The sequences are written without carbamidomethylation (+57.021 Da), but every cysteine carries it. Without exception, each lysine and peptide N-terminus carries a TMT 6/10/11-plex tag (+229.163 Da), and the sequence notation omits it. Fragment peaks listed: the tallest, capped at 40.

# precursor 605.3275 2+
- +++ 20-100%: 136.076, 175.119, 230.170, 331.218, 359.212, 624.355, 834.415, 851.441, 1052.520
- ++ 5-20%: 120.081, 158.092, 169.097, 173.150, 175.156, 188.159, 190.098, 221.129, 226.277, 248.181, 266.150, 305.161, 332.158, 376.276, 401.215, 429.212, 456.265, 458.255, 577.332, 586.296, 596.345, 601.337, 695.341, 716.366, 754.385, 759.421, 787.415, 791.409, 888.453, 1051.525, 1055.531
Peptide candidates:
* EPPAYTFR, probability 99%
Share of listed intensity explained: 70%
Bond coverage: 5 of 7
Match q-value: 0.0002
Order not shown by the fragments: P3-A4, T6-F7
Fragment assignments: imm F (120.081) | imm Y (136.076) | y1-17 (158.092) | internal PA (169.097) | y1 (175.119) | whole tag (230.170) | internal PPA (266.150) | y2-17 (305.161) | a1 (331.218) | internal PAY (332.158) | b1 (359.212) | internal PPAY (429.212) | b2 (456.265) | y4 (586.296) | b4 (624.355) | y6 (754.385) | a5 (759.421) | b5 (787.415) | y7-17 (834.415) | y7 (851.441)

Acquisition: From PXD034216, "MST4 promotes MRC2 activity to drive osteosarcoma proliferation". The sample is from Homo sapiens. Digestion was done with trypsin. Spectra were recorded on Orbitrap Fusion using HCD fragmentation.